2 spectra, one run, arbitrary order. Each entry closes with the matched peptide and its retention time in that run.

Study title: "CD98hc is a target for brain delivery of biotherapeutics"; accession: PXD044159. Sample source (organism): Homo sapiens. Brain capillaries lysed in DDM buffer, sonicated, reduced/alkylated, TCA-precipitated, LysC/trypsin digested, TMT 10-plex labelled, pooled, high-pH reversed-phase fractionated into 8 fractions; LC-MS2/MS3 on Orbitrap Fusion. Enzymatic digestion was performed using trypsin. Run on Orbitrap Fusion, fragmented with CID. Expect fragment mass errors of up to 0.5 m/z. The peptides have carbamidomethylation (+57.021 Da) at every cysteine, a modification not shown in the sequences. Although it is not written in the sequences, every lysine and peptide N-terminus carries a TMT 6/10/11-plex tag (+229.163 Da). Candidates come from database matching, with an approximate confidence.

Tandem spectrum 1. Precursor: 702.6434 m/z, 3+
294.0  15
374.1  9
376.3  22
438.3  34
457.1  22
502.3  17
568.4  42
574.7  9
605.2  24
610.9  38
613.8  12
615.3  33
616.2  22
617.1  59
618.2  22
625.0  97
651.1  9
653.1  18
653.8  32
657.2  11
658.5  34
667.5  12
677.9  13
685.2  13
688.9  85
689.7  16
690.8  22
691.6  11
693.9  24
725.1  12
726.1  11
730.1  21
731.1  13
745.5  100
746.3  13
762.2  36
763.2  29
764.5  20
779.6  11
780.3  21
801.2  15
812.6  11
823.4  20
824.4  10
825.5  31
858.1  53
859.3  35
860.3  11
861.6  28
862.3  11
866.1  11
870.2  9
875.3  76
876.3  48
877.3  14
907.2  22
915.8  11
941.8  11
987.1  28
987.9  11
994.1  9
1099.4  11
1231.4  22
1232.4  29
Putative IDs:
#1 ADDCALPYLGAICYCD	99%
Peak assignments: 294.0 -> y2 | 457.1 -> y3 | 568.4 -> b8²⁺ | 617.1 -> y4 | 618.2 -> y4+i | 625.0 -> b9²⁺ | 653.8 -> b10²⁺ | 688.9 -> b11²⁺ | 730.1 -> y5 | 731.1 -> y5+i | 745.5 -> b12²⁺ | 762.2 -> b5 | 801.2 -> y6 | 825.5 -> b13²⁺ | 858.1 -> y7 | 859.3 -> y7+i | 875.3 -> b6 | 876.3 -> b6+i | 987.1 -> b15²⁺ | 1231.4 -> y10
Recorded at 168.0 min

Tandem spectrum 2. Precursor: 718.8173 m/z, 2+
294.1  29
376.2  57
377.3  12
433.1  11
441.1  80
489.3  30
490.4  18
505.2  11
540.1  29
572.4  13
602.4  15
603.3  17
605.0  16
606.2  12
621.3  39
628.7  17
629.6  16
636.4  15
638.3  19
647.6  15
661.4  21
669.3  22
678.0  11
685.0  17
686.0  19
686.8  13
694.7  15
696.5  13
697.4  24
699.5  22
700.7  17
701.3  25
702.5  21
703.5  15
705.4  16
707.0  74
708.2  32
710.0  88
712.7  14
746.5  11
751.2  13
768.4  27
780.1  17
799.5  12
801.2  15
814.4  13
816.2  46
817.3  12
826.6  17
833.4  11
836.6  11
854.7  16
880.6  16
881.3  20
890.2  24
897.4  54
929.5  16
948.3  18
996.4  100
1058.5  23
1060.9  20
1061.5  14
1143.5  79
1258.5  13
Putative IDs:
#1 DYIFEVM[Oxidation]DC	99%
Peak assignments: 294.1 -> y2 | 441.1 -> y3 | 540.1 -> y4 | 603.3 -> b3-H2O | 621.3 -> b3 | 669.3 -> y5 | 710.0 -> precursor-H2O²⁺ | 768.4 -> b4 | 816.2 -> y6 | 817.3 -> y6+i | 897.4 -> b5 | 929.5 -> y7 | 996.4 -> b6 | 1143.5 -> b7 | 1258.5 -> b8
Recorded at 132.7 min